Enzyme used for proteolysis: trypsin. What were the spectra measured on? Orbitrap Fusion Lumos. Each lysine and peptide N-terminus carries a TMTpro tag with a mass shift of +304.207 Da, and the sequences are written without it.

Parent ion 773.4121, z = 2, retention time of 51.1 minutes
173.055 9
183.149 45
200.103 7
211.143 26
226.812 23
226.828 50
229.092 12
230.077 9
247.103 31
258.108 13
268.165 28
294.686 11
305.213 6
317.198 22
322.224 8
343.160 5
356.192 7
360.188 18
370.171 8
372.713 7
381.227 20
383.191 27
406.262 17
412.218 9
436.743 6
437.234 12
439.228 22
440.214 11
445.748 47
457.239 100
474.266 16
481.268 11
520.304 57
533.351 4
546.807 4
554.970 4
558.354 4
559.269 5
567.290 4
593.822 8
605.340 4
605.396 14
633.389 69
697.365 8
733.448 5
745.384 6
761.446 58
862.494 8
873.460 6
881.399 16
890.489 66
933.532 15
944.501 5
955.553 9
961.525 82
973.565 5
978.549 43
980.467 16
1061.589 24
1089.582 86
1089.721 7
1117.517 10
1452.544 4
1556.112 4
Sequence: TNLQEAQPLGNG
Posterior probability: 99%
PTMs: only the fixed ones
Calculated monoisotopic mass: 1544.8119 Da
Precursor mass error: -1.5 ppm
Intensity explained: 64%
Bond coverage: 9 of 11
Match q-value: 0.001
Observed mass: 1544.810 Da
Termini: one end was not made by the enzyme
Assignments: 457.239 [y5], 1089.582 [b7], 961.525 [b6], 633.389 [b3], 890.489 [b5], 761.446 [b4], 520.304 [b2], 183.149 [internal PL-CO], 247.103 [y3], 268.165 [internal PLG], 211.143 [internal PL], 1061.589 [a7], 360.188 [y4], 406.262 [b1], 933.532 [a6], 605.396 [a3], 258.108 [internal QE], 229.092 [y3-H2O], 440.214 [y5-NH3], 230.077 [y3-NH3], 173.055 [y2-NH3], 862.494 [a5], 200.103 [internal AQ], 356.192 [internal NLQ], 873.460 [b5-NH3], 305.213 [whole tag], 944.501 [b6-NH3], 343.160 [y4-NH3], 733.448 [a4]